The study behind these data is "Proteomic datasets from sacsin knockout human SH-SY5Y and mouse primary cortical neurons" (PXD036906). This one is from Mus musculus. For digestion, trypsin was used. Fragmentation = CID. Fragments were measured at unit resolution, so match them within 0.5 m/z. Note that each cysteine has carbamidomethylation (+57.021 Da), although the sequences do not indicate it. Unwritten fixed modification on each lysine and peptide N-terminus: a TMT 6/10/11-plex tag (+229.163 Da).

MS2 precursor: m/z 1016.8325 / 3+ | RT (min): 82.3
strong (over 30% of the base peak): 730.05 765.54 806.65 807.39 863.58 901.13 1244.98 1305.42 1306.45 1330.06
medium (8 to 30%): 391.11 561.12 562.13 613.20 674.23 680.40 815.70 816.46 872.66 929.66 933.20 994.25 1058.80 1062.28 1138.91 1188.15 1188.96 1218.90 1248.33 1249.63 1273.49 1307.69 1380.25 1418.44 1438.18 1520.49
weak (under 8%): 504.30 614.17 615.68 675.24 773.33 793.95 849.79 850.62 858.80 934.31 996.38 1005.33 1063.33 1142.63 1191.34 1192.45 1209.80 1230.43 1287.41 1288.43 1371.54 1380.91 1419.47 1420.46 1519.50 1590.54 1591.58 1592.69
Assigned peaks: y3+ = 391.11, y4+ = 504.30, y5+ = 561.12, y6+ = 674.23, y7+ = 773.33, y8+ = 933.20, y9+ = 1062.28, y10+ = 1191.34, y11+ = 1248.33, y12+ = 1305.42, y13+ = 1418.44, y14+ = 1519.50, y15+ = 1590.54, y22++ = 1218.90, b3+ = 613.20, b9++ = 680.40, b10++ = 730.05, b11++ = 765.54, b12++ = 815.70, b13++ = 872.66, b14++ = 901.13, b15++ = 929.66, b16++ = 994.25, b17++ = 1058.80, b18++ = 1138.91, b19++ = 1188.15, b20++ = 1244.98, b21++ = 1273.49, b22++ = 1330.06, b23++ = 1380.25, b24++ = 1438.18, b12-H2O++ = 806.65, b13-H2O++ = 863.58, y5+ iso1 = 562.13, b3+ iso1 = 614.17, y6+ iso1 = 675.24, y8+ iso1 = 934.31, y9+ iso1 = 1063.33, y10+ iso1 = 1192.45, y12+ iso1 = 1306.45, y13+ iso1 = 1419.47, y15+ iso1 = 1591.58
Call: FVHPCTQMEVATIGGEECVLGLTDR
Reliability: very high, 99%
Formula: C127[13C]4H211N34[15N]O42S3 | Precursor error: +1.3 ppm | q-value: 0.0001 | Protein match: Elongator complex protein 1 (Elp1, Q7TT37) | Position in protein: 604-628 | Species: Mus musculus | Residues the ladder does not order: F1-H3, P4-E9